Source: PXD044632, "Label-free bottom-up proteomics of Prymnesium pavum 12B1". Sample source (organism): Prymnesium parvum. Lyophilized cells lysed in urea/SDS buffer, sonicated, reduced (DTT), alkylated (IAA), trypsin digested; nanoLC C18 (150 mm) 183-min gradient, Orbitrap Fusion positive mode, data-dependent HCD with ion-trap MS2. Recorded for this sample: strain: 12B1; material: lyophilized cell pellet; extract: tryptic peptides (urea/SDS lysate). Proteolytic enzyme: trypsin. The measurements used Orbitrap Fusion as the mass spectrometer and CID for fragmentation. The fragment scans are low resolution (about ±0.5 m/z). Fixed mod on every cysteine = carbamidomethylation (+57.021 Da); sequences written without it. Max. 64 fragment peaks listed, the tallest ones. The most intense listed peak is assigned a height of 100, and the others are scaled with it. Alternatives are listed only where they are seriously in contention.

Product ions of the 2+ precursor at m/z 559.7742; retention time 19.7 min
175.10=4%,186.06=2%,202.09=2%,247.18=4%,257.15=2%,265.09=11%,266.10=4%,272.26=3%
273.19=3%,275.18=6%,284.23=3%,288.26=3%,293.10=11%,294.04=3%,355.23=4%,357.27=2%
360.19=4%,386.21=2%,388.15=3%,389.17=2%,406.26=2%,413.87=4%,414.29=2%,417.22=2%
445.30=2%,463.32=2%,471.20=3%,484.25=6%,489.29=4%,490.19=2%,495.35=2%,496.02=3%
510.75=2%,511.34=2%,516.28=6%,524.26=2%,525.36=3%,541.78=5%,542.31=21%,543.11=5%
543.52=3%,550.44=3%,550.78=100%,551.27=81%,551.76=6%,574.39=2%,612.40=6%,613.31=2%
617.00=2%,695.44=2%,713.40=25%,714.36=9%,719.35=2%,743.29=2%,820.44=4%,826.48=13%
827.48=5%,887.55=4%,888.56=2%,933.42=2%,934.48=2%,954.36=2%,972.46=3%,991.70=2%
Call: EYITQEAHK - very high, 99%
Elemental formula: C49H75N13O17
Monoisotopic mass: 1117.5404 Da
Error: -5.8 ppm
Intensity explained: 50%
Bond coverage: 7 of 8
Protein match: MHD domain-containing protein (AB1Y20_005811, A0AB34J213)
Position in protein: 132-140
Protein's organism: Prymnesium parvum
Residues whose order the peaks leave open: H8-K9
Peaks accounted for:
175.10=4% n/a,186.06=2% n/a,202.09=2% n/a,247.18=4% n/a,257.15=2% n/a,265.09=11% a2,266.10=4% n/a,272.26=3% n/a
273.19=3% n/a,275.18=6% b2-18,284.23=3% y2,288.26=3% n/a,293.10=11% b2,294.04=3% n/a,355.23=4% y3,357.27=2% n/a
360.19=4% n/a,386.21=2% n/a,388.15=3% b3-18,389.17=2% n/a,406.26=2% b3,413.87=4% y7(2+),414.29=2% n/a,417.22=2% n/a
445.30=2% n/a,463.32=2% n/a,471.20=3% n/a,484.25=6% y4,489.29=4% b4-18,490.19=2% n/a,495.35=2% y8(2+),496.02=3% n/a
510.75=2% n/a,511.34=2% n/a,516.28=6% n/a,524.26=2% n/a,525.36=3% n/a,541.78=5% n/a,542.31=21% n/a,543.11=5% n/a
543.52=3% n/a,550.44=3% n/a,550.78=100% precursor-18(2+),551.27=81% n/a,551.76=6% n/a,574.39=2% n/a,612.40=6% y5,613.31=2% y5 13C
617.00=2% n/a,695.44=2% y6-18,713.40=25% y6,714.36=9% y6 13C,719.35=2% n/a,743.29=2% n/a,820.44=4% n/a,826.48=13% y7
827.48=5% y7 13C,887.55=4% n/a,888.56=2% n/a,933.42=2% n/a,934.48=2% n/a,954.36=2% b8-18,972.46=3% n/a,991.70=2% n/a